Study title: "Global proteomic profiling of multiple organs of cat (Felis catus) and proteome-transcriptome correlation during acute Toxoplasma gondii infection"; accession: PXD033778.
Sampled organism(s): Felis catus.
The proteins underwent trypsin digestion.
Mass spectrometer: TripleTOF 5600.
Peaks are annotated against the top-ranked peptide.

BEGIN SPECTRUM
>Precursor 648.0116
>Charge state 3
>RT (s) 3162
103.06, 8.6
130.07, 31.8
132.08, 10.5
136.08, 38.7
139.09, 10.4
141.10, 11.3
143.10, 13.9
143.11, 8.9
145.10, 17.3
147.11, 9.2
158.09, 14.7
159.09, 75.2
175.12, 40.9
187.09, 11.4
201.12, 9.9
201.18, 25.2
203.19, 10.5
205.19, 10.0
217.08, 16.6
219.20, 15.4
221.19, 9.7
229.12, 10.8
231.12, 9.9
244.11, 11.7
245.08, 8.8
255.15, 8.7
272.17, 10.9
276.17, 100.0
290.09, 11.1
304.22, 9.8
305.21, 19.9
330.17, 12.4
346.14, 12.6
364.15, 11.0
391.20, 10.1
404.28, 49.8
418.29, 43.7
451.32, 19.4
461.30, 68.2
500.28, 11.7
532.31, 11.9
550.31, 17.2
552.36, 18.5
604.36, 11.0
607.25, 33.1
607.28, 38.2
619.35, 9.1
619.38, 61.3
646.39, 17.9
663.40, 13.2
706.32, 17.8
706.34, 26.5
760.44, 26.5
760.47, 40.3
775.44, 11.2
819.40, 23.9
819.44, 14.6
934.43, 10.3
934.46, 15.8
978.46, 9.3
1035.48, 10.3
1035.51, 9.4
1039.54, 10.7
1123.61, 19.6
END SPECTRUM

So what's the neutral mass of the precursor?
1941.013 Da = 3 × (m/z − 1.00728).

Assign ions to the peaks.
y1 at 175.12 | y2 at 276.17 | y3 at 391.20 | y5 at 607.28 | y6 at 706.34 | y7 at 819.44 | y8 at 934.46 | y9 at 1035.48 | b1 at 404.28 | b2 at 461.30 | b4 at 760.47 | b7 at 1123.61 | y1-17 at 158.09 | a3 at 619.38 | int. DL-28 at 201.12 | int. TD at 217.08 | int. DL at 229.12 | int. TDL at 330.17 | immonium W at 159.09 | cleaved tag at 305.21

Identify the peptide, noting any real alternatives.
(+304.21)-VGWIFTDLVSEDTR
Confidence in the match: very strong, 99%

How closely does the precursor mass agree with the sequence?
A theoretical m/z of 648.0123 puts the error at -1.1 ppm.